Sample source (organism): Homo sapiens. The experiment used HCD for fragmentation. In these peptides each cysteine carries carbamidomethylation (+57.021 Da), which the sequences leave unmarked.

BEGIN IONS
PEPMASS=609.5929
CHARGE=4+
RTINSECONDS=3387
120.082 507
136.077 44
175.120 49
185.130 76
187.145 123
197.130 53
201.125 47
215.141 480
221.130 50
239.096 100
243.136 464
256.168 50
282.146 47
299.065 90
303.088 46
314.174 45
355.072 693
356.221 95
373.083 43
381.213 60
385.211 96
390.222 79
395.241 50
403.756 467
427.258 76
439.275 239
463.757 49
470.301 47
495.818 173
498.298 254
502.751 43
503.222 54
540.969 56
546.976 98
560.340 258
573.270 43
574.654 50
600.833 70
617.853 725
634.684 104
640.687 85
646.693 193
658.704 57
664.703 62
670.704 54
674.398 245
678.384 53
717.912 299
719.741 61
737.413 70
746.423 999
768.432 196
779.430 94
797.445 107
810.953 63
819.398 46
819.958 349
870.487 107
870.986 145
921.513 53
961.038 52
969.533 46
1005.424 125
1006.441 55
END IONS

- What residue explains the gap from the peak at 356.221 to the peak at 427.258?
  Gap 71.037: alanine (A), residue mass 71.037.

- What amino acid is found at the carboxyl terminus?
  R, that is, arginine.

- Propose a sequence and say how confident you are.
  LELAAPTTFGSLDELAPPRPLAR
Confidence: 99%
Not ruled out: none found

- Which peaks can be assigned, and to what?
  175.12 y1; 403.76 y7(2+); 439.28 y8(2+); 495.82 y9(2+); 560.34 y10(2+); 617.85 y11(2+); 674.40 y12(2+); 717.91 y13(2+); 746.42 y14(2+); 819.96 y15(2+); 546.98 y15(3+); 870.49 y16(2+); 969.53 y18(2+); 646.69 y18(3+); 243.14 b2; 356.22 b3; 427.26 b4; 498.30 b5; 797.45 b8; 395.24 y7-NH3(2+); 737.41 y14-H2O(2+); 810.95 y15-H2O(2+); 678.38 b7-H2O; 779.43 b8-H2O; 215.14 a2; 470.30 a5; 185.13 LA internal; 201.13 SL internal; 256.17 LAA internal; 314.17 ELA internal; 385.21 ELAA internal; 120.08 imm. F; 870.99 y16(2+) iso1

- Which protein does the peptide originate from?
  NUAK family SNF1-like kinase 2 (NUAK2, Q9H093), residues 513 to 535.

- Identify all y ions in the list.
  y1, y7, y8, y9, y10, y11, y12, y13, y14, y15, y16 and y18.

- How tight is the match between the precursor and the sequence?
  The calculated m/z equals 609.5878; accordingly, the error equals +8.4 ppm.